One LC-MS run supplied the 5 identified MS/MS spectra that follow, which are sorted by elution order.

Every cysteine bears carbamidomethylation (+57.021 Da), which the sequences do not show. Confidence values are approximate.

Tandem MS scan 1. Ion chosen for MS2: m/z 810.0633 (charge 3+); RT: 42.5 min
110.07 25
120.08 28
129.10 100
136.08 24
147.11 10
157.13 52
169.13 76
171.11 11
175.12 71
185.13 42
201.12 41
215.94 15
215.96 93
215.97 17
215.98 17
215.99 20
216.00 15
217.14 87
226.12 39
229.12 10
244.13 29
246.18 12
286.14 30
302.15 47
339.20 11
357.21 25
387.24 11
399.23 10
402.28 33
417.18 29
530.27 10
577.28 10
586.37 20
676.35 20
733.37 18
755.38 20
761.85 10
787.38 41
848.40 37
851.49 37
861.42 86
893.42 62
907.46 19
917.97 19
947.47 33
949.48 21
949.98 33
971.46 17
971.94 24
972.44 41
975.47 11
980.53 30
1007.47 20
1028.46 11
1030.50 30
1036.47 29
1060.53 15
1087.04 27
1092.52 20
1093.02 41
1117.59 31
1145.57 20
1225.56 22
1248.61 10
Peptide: IMGLDLPDGGHLTHGYM[Oxidation]SDVKR, 0.90
Calculated mass: 2427.1675 Da
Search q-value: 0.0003
Species: Homo sapiens
Ion assignments:
217.14	a2
861.42	y16-CH4SO++
175.12	y1
893.42	y16++
302.15	b3
1093.02	y20++ isotope
787.38	y14++
402.28	y3
286.14	GLD internal
417.18	MGLD internal
110.07	imm H
136.08	imm Y
755.38	y14-CH4SO++
1007.47	y18++
1092.52	y20++
1145.57	y10-CH4SO
907.46	y8-CH4SO
733.37	y6-H2O
971.46	y8
1060.53	y20-CH4SO++
975.47	y18-CH4SO++
399.23	GLDL internal
577.28	PDGGHL internal
530.27	b5

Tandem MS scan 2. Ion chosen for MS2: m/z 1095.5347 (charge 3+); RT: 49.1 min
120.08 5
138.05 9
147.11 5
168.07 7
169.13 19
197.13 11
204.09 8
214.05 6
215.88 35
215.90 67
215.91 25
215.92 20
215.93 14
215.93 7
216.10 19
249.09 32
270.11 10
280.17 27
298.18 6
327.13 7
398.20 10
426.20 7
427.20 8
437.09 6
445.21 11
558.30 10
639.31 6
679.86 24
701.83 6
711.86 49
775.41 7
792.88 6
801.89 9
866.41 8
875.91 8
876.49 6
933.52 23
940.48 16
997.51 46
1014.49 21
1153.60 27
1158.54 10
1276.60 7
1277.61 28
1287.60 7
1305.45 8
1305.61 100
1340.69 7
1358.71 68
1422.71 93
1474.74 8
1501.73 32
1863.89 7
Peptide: SQAEDVRVEGSFPVTM[Oxidation]LPGDGVGPELM[Oxidation]HAVK, 0.90
Calculated mass: 3283.5853 Da
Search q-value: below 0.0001
Species: Homo sapiens
Ion assignments:
1305.61	b12
1422.71	y14
1358.71	y14-CH4SO
711.86	y14++
997.51	y9
1501.73	b14
249.09	TM[Oxidation] internal
1277.61	a12
280.17	PVT-H2O internal
1153.60	y11
679.86	y14-CH4SO++
933.52	y9-CH4SO
1014.49	b9
169.13	PV-CO internal
216.10	b2
940.48	y8
445.21	PVTM[Oxidation] internal
197.13	PV internal
558.30	PVTM[Oxidation]L internal
1158.54	b11
270.11	b3-NH3
801.89	b15++
866.41	b16-H2O++
426.20	PGDGV internal
327.13	PGDG internal
1287.60	b12-H2O
876.49	y8-CH4SO
792.88	b15-H2O++
298.18	PVT internal
701.83	b13++
147.11	y1
120.08	imm F

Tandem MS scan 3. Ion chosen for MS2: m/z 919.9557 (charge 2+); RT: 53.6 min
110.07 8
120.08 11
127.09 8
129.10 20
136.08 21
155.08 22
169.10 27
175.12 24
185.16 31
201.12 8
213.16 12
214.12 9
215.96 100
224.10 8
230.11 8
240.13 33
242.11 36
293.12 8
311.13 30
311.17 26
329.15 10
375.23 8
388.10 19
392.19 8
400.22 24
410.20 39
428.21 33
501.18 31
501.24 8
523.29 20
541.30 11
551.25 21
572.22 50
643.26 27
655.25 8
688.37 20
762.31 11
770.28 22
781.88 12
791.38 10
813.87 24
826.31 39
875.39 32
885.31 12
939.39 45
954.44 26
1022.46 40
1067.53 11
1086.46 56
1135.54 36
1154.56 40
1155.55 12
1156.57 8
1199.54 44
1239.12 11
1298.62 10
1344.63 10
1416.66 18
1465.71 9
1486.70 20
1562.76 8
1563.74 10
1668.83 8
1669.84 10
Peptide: VLPGSSVLFLCDM[Oxidation]QEK, 0.99
Calculated mass: 1837.8954 Da
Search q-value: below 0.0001
Species: Homo sapiens
Ion assignments:
1086.46	y8
939.39	y7
1199.54	y9
1022.46	y8-CH4SO
826.31	y6
1135.54	y9-CH4SO
242.11	PGS internal
428.21	PGSSV internal
875.39	y7-CH4SO
185.16	a2
813.87	y14++
551.25	y4
523.29	b6-H2O
129.10	y1-H2O
213.16	b2
781.88	y14-CH4SO++
120.08	imm F
762.31	y6-CH4SO
541.30	b6
1298.62	y10
1563.74	b14
329.15	PGSS internal
1465.71	y13-CH4SO
1562.76	y14-CH4SO
224.10	PGS-H2O internal

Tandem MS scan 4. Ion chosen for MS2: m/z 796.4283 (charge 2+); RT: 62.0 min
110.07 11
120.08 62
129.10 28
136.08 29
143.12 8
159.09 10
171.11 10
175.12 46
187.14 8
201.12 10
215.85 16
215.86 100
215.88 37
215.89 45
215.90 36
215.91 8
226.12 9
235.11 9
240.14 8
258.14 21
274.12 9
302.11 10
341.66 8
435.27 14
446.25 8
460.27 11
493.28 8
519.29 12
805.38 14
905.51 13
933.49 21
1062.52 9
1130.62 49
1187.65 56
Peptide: IGSFGPQEDLLFLR, 0.99
Calculated mass: 1590.8406 Da
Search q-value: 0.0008
Species: Homo sapiens
Ion assignments:
120.08	imm F
1187.65	y10
1130.62	y9
175.12	y1
258.14	b3
435.27	y3
905.51	y7
171.11	b2
240.14	b3-H2O
143.12	a2

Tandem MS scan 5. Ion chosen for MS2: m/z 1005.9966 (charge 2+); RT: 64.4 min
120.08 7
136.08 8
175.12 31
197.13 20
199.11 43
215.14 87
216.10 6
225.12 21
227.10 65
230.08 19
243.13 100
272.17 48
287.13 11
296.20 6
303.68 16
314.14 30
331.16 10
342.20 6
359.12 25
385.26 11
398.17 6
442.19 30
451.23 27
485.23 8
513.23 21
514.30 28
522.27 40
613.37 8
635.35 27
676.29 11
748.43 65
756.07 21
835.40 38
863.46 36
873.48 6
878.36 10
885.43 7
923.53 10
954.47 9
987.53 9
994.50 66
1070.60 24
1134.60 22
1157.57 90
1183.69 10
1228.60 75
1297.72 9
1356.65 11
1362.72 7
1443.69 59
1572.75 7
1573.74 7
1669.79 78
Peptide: ELVPESQAYMDLLAFER, 0.99
Calculated mass: 2009.9768 Da
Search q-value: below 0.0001
Ion assignments:
243.13	b2
1157.57	y9
215.14	a2
1669.79	y14
1228.60	y10
994.50	y8
748.43	y6
227.10	PE internal
1443.69	y12
199.11	PE-CO internal
522.27	y4
835.40	y14++
863.46	y7
175.12	y1
442.19	PESQ internal
314.14	PES internal
451.23	y3
635.35	y5
225.12	b2-H2O
513.23	PESQA internal
197.13	VP internal
287.13	y2-NH3
676.29	PESQAY internal
1356.65	y11
136.08	imm Y
120.08	imm F
342.20	b3
216.10	SQ internal

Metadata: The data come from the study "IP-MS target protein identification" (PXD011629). Sample details: material: SDS-PAGE gel band of immunoprecipitate; treatment: immunoprecipitation with monoclonal antibody; extract: antibody pull-down, in-gel digest. Digested with trypsin. Ions fragmented via HCD.